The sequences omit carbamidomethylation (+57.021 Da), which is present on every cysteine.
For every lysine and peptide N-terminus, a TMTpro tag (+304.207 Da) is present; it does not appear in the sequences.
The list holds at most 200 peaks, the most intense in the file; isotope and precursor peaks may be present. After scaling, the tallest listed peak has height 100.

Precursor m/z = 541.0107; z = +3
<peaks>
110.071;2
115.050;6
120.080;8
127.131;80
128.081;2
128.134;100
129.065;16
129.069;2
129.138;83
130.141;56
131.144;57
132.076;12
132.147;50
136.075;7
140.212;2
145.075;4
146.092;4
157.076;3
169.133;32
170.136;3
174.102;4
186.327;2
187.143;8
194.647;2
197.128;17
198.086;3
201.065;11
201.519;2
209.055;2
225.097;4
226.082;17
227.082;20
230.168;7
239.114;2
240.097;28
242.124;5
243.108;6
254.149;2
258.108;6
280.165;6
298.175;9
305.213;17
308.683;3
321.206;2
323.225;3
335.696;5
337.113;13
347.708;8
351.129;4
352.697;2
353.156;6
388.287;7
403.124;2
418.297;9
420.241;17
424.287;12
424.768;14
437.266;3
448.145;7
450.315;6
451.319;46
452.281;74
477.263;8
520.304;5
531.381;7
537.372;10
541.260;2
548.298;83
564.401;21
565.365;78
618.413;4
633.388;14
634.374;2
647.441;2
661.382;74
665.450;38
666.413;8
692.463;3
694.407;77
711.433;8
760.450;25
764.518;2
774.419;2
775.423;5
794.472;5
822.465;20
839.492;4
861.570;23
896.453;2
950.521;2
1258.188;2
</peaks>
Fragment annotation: 127.131 reporter ion; 128.134 reporter ion; 129.138 reporter ion; 130.141 reporter ion; 131.144 reporter ion; 132.147 reporter ion; 280.165 PVT-18 internal; 298.175 PVT internal; 305.213 whole tag; 420.241 b_1; 451.319 y_1; 520.304 a_2; 548.298 b_2; 564.401 y_2; 633.388 a_3; 647.441 y_3-18; 661.382 b_3; 665.450 y_3; 760.450 b_4; 764.518 y_4; 839.492 b_5-18; 861.570 y_5
Candidate peptides: {"DQIVPVTIK": "99%"}
Elemental formula: C62[13C]14H131N13[15N]4O20
Error: -0.3 ppm
Intensity explained: 55%
Bonds covered: 8 of 8
Neutral mass: 1620.010 Da

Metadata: Enzyme: trypsin. The measurements were made on Orbitrap Exploris 480. Peaks come from MaxQuant's processed lists, in which most multiply charged fragments are given as 1+.